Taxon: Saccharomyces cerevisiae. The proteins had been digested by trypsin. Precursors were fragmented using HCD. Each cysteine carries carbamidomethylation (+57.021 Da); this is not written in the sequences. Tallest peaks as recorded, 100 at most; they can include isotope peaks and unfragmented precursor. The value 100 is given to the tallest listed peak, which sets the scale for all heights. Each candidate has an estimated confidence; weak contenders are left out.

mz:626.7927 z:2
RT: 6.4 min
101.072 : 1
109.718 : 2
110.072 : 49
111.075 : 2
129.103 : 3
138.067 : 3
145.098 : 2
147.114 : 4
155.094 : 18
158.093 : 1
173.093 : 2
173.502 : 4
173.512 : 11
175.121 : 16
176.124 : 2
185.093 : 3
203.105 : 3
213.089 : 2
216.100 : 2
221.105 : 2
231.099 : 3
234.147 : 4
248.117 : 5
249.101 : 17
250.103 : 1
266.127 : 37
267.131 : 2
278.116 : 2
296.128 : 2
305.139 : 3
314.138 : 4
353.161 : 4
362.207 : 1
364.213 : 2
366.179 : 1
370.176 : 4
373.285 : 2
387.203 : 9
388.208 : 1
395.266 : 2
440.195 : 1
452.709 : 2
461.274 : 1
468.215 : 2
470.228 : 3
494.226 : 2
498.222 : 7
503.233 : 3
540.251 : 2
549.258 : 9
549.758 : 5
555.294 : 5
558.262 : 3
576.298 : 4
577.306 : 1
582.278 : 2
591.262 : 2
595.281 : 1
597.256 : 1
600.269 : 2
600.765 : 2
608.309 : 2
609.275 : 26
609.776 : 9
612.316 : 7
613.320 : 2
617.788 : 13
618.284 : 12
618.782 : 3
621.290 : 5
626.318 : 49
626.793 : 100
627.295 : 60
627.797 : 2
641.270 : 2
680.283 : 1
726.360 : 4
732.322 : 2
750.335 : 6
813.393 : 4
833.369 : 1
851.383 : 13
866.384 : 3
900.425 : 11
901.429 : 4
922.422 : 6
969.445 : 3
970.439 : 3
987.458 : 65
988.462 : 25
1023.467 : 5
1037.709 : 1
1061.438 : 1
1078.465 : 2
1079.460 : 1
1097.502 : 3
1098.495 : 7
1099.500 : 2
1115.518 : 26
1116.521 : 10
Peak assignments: Q immonium at 101.072; H immonium at 110.072; H immonium isotope at 111.075; y(1)-NH3 at 158.093; y(1) at 175.121; y(1) isotope at 176.124; internal PD-CO at 185.093; internal PD at 213.089; internal QS at 216.100; b(2)-H2O at 248.117; b(2)-NH3 at 249.101; b(2)-NH3 isotope at 250.103; b(2) at 266.127; b(2) isotope at 267.131; b(3) at 353.161; y(3)-NH3 at 370.176; y(3) at 387.203; y(3) isotope at 388.208; b(4) at 440.195; y(11)-H2O^2 at 549.258; y(11)-H2O^2 isotope at 549.758; y(5) at 555.294; y(11)^2 at 558.262; y(6) at 612.316; y(6) isotope at 613.320; p-H2O^2 at 617.788; p-H2O^2 isotope at 618.284; p-H2O^2 2nd isotope at 618.782; p^2 at 626.793; p^2 isotope at 627.295; p^2 2nd isotope at 627.797; b(6) at 641.270; b(7)-H2O at 680.283; y(7) at 726.360; y(8) at 813.393; b(9) at 866.384; y(9) at 900.425; y(9) isotope at 901.429; y(10)-H2O at 969.445; y(10) at 987.458; y(10) isotope at 988.462; b(11)-NH3 at 1061.438; b(11) at 1078.465; b(11) isotope at 1079.460; y(11)-H2O at 1097.502; y(11)-NH3 at 1098.495; y(11)-NH3 isotope at 1099.500; y(11) at 1115.518; y(11) isotope at 1116.521
Likeliest peptide: HQSSSNGPAPDR
Posterior probability: 99%
Chemical formula: C49H77N19O20; Monoisotopic mass: 1251.5592 Da; Precursor error: +9.3 ppm; Intensity explained: 70%; Cleavages seen: 9 of 11; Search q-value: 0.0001; Protein match: Acetyl-CoA carboxylase (ACC1, Q00955); Location: 1200-1211; Protein's organism: Saccharomyces cerevisiae; Precursor neutral mass: 1251.571 Da; Order not shown by the fragments: P8-A9, P10-D11